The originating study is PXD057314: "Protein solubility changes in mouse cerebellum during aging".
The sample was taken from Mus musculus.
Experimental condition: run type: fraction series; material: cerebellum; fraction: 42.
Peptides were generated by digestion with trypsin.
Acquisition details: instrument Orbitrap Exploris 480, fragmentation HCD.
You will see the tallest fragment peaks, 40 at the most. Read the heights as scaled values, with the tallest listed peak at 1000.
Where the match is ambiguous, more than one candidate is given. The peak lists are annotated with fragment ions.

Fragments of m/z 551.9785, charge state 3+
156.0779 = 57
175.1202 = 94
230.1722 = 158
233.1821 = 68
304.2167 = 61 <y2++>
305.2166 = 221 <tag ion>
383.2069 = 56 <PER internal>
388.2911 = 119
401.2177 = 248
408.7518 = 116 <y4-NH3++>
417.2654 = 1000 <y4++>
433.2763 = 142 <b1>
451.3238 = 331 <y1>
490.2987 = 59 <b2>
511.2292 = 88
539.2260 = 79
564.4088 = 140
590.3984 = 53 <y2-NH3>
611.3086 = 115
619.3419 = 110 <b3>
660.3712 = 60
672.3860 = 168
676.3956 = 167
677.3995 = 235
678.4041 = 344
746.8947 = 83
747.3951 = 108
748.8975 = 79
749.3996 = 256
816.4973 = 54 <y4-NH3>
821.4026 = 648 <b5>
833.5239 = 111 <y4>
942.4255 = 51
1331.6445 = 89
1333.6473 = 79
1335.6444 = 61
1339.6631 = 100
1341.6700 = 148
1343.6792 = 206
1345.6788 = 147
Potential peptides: {"[TMTpro]-QGESDPERK[TMTpro]": 0.99}
Molecular formula: C57[13C]14H118N16[15N]4O24; Monoisotopic mass: 1652.8979 Da; Share of listed intensity explained: 46%; Bond coverage: 6 of 8; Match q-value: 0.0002; Measured neutral mass: 1652.914 Da